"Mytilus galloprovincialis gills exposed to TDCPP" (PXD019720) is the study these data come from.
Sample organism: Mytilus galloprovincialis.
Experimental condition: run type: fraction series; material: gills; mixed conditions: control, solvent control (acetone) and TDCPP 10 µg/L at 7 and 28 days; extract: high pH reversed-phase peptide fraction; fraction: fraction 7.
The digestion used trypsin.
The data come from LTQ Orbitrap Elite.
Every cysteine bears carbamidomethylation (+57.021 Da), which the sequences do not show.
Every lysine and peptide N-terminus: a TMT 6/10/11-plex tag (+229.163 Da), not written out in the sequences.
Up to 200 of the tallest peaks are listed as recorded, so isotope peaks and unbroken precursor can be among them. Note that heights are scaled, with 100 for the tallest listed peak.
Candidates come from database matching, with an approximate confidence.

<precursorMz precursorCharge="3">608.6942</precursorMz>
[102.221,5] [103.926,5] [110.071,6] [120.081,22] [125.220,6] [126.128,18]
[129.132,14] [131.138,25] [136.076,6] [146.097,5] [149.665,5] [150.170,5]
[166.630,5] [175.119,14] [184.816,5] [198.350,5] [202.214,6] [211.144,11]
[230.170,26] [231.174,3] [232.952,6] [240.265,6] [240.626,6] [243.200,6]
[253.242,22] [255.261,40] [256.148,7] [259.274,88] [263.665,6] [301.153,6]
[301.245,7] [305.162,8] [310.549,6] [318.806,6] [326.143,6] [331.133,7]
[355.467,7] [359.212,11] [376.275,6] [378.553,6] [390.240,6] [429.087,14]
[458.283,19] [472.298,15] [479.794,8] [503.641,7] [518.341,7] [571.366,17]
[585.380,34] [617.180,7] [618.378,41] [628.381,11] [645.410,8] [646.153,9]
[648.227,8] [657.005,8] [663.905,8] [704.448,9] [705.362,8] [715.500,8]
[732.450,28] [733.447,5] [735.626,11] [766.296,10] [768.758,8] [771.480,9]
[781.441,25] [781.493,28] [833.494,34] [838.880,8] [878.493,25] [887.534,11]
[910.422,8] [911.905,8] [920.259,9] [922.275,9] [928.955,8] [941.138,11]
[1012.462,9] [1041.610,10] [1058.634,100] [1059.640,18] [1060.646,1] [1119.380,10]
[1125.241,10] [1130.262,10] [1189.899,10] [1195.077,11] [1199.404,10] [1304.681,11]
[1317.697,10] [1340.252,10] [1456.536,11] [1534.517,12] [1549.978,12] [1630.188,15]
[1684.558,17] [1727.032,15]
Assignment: ELLFTLPYGGQK
P(correct): 99%
Also possible: none in contention
Chemical formula: C81[13C]8H140N16[15N]2O22
Calculated mass: 1823.0599 Da
Mass error: +0.5 ppm
Bonds covered: 9 of 11
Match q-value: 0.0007
Protein match: Caspase family p20 domain-containing protein (MGAL_10B085794, A0A8B6GPT5)
Position in protein: 57-68
Species: Mytilus galloprovincialis
Order not fixed by the main ion series: G9-Q11
Peaks accounted for: y4 = 618.378, b5 = 833.494, b3 = 585.380, b4 = 732.450, tag ion = 230.170, y6 = 878.493, reporter = 131.138, y5 = 781.441, Imm-F = 120.081, reporter = 126.128, b2 = 472.298, reporter = 129.132, b1 = 359.212, y1 = 376.275, Imm-Y = 136.076, b4 isotope = 733.447, tag ion isotope = 231.174